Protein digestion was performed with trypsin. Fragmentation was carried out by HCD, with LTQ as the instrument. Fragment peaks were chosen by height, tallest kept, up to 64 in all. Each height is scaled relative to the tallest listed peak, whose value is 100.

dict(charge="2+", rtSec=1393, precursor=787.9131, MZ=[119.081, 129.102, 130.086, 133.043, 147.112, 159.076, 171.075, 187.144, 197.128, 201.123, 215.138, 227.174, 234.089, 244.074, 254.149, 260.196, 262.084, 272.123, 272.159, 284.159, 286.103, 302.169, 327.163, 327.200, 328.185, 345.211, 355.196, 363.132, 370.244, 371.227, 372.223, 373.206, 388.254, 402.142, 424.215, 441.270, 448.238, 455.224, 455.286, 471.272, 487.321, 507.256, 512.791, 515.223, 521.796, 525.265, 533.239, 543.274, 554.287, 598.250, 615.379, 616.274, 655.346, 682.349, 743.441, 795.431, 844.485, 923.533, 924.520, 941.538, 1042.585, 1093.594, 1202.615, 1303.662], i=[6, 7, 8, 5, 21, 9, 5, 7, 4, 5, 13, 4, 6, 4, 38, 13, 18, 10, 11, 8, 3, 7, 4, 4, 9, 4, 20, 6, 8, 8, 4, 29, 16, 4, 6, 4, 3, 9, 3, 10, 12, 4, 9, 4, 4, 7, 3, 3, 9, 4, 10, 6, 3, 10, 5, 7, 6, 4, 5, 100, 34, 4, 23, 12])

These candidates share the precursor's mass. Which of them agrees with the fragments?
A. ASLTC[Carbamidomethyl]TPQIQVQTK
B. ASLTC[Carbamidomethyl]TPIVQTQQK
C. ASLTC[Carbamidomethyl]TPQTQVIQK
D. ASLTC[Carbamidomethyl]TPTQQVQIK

ASLTC[Carbamidomethyl]TPTQQVQIK, candidate D. Per candidate, the matched b and y ions number 12 for A, 12 for B, 15 for C and 17 for D.

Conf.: 99%
What each peak is:
* 129.102 = y1-H2O
* 130.086 = y1-NH3
* 133.043 = Imm-C(cam)
* 147.112 = y1
* 159.076 = b2
* 187.144 = int. LT-CO
* 197.128 = int. LT-H2O
* 201.123 = int. SL
* 215.138 = int. LT
* 234.089 = int. TC[Carbamidomethyl]-CO
* 244.074 = int. TC[Carbamidomethyl]-H2O
* 254.149 = b3-H2O
* 260.196 = y2
* 262.084 = int. TC[Carbamidomethyl]
* 272.159 = b3
* 284.159 = int. SLT-H2O
* 302.169 = int. SLT
* 327.163 = int. PTQ
* 345.211 = a4
* 355.196 = b4-H2O
* 363.132 = int. TC[Carbamidomethyl]T
* 370.244 = y3-H2O
* 371.227 = y3-NH3
* 373.206 = b4
* 388.254 = y3
* 455.224 = int. PTQQ
* 471.272 = y8^2+
* 487.321 = y4
* 512.791 = y9-H2O^2+
* 515.223 = b5-H2O
* 521.796 = y9^2+
* 533.239 = b5
* 554.287 = int. PTQQV
* 615.379 = y5
* 616.274 = b6-H2O
* 682.349 = int. PTQQVQ
* 743.441 = y6
* 844.485 = y7
* 923.533 = y8-H2O
* 941.538 = y8
* 1042.585 = y9
* 1202.615 = y10
* 1303.662 = y11